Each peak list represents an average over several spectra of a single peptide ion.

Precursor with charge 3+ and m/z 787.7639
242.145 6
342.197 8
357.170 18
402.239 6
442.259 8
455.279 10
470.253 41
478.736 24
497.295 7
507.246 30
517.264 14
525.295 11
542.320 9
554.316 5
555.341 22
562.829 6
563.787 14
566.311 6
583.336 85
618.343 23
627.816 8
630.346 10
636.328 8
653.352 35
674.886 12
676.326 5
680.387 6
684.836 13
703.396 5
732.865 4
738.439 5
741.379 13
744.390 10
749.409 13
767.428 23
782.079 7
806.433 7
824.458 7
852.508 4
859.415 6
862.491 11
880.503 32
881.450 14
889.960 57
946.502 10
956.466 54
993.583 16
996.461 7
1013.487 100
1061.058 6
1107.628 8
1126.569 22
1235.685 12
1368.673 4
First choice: LQDLLPSIINQLGPDNLDNLR, probability 99%
Mods: none
Elemental formula: C103H173N29O34
Calculated mass: 2360.2700 Da
Cleavages seen: 16 of 20
Order not shown by the fragments: L1-Q2, S7-I8, N19-R21
Labelled peaks:
242.145	b2
342.197	internal DLL
357.170	b3
402.239	y3
442.259	a4
470.253	b4
478.736	y8++
507.246	y9++
517.264	y4
525.295	internal PSIIN
555.341	a5
563.787	y10++
566.311	b5-NH3
583.336	b5
627.816	y11++
630.346	y5
653.352	internal PSIINQ
676.326	y12-NH3++
680.387	b6
684.836	y12++
732.865	y13-NH3++
741.379	y13++
744.390	y6
749.409	b7-H2O
782.079	prec-NH3+++
852.508	a8
859.415	y7
862.491	b8-H2O
880.503	b8
881.450	y16-NH3++
889.960	y16++
946.502	y17++
956.466	y8
993.583	b9
996.461	y9-NH3
1013.487	y9
1107.628	b10
1126.569	y10
1235.685	b11
1368.673	y12

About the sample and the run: Sample organism: Zea mays. Precursors were fragmented using CID.